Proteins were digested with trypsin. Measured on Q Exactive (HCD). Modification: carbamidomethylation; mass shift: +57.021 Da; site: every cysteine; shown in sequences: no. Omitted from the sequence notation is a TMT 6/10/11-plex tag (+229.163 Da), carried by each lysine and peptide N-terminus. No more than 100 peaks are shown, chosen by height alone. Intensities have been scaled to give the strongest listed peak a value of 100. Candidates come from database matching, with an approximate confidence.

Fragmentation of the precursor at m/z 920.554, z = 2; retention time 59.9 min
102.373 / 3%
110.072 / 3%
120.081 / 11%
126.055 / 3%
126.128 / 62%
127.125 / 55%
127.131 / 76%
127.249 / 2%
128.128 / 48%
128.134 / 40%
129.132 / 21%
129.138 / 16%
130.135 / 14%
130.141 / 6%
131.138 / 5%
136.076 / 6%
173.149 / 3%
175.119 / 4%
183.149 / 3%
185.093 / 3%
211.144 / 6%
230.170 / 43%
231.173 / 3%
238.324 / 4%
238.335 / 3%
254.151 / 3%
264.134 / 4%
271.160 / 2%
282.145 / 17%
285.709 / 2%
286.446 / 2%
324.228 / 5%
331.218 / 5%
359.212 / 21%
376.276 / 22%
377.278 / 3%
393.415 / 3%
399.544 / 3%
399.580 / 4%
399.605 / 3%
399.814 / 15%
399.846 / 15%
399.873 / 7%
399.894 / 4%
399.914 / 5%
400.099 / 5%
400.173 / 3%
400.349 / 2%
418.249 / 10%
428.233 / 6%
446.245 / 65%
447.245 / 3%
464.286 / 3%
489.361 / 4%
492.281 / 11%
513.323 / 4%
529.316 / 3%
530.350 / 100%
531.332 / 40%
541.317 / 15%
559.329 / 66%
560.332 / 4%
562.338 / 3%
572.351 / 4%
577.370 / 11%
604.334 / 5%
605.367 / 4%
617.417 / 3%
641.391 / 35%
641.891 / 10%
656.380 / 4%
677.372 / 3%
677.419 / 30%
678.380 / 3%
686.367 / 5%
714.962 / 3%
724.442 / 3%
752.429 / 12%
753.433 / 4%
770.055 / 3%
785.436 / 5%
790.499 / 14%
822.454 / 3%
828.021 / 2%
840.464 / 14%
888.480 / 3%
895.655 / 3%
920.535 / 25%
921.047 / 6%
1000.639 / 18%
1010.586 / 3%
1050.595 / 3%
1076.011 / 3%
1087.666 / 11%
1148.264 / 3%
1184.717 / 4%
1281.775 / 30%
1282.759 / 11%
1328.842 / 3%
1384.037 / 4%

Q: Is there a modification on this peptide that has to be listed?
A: No reportable modification.

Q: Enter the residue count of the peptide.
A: It contains 13 residues.

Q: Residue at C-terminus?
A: That is lysine (K).

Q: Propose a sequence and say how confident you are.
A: ESLPPSPLLFPGK (0.99)

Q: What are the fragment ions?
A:
530.350: y3
127.131: reporter ion
559.329: b3
446.245: b2
126.128: reporter ion
127.125: reporter ion
128.128: reporter ion
230.170: whole tag
531.332: a3
128.134: reporter ion
641.391: y10²⁺
677.419: y4
1281.775: y10
376.276: y1
359.212: b1
129.132: reporter ion
1000.639: y7
282.145: internal PPS
129.138: reporter ion
541.317: b3-H2O
840.464: b6
130.135: reporter ion
790.499: y5
492.281: internal PPSPL
1087.666: y8
120.081: imm. F
418.249: a2
641.891: y10²⁺ M+1
428.233: b2-H2O
130.141: reporter ion
211.144: internal LP
331.218: a1
324.228: internal PLL
131.138: reporter ion
605.367: internal PPSPLL
513.323: y3-NH3
656.380: b4
1184.717: y9
560.332: b3 M+1
264.134: internal PPS-H2O
822.454: b6-H2O
1050.595: b8
377.278: y1 M+1
447.245: b2 M+1
185.093: internal PS
231.173: whole tag M+1
183.149: internal LP-CO

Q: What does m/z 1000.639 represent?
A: At m/z 1000.639 the ion is y7, which denotes the last 7 residues (PLLFPGK), charge 1+.

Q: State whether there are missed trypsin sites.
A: No, none.

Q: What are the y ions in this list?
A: y1, y3, y4, y5, y7, y8, y9 and y10.